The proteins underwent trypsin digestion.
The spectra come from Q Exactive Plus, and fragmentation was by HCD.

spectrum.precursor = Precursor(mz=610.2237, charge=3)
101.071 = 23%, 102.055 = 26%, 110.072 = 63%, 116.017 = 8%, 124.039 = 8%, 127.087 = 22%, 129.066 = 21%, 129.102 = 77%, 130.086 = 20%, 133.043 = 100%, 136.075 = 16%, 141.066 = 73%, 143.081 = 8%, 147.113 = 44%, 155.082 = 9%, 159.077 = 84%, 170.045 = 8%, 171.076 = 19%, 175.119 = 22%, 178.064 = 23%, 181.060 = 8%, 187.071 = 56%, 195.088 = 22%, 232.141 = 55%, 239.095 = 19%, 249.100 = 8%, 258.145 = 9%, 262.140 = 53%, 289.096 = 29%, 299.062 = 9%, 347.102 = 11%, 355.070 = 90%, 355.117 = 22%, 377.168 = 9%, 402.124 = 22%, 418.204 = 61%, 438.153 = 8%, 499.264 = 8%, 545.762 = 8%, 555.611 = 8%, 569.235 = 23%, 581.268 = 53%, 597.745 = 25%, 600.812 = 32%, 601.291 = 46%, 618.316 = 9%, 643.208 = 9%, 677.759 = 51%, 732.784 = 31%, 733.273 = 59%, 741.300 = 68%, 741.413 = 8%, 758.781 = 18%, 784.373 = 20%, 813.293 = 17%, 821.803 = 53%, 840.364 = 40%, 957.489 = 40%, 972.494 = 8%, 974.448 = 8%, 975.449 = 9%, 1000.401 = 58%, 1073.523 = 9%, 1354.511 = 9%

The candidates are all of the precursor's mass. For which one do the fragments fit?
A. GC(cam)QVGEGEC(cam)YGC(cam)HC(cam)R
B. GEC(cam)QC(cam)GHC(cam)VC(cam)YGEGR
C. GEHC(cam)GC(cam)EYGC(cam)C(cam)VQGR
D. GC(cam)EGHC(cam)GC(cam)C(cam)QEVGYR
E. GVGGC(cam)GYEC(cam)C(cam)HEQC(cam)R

B, peptide GEC(cam)QC(cam)GHC(cam)VC(cam)YGEGR. The b and y ion matches total 1 for A, 14 for B, 4 for C, 2 for D and 1 for E.

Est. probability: 99%
Assigned peaks: 101.071 = imm. Q; 102.055 = imm. E; 110.072 = imm. H; 133.043 = imm. C(cam); 136.075 = imm. Y; 159.077 = a(2); 175.119 = y(1); 187.071 = b(2); 195.088 = internal-GH; 232.141 = y(2); 289.096 = internal-C(cam)Q; 347.102 = b(3); 355.117 = internal-C(cam)GH; 418.204 = y(4); 569.235 = y(9)²⁺; 581.268 = y(5); 597.745 = y(10)²⁺; 677.759 = y(11)²⁺; 732.784 = y(12)-H2O²⁺; 733.273 = y(12)-NH3²⁺; 741.300 = y(6); 813.293 = y(13)-NH3²⁺; 821.803 = y(13)²⁺; 840.364 = y(7); 1000.401 = y(8); 1354.511 = y(11)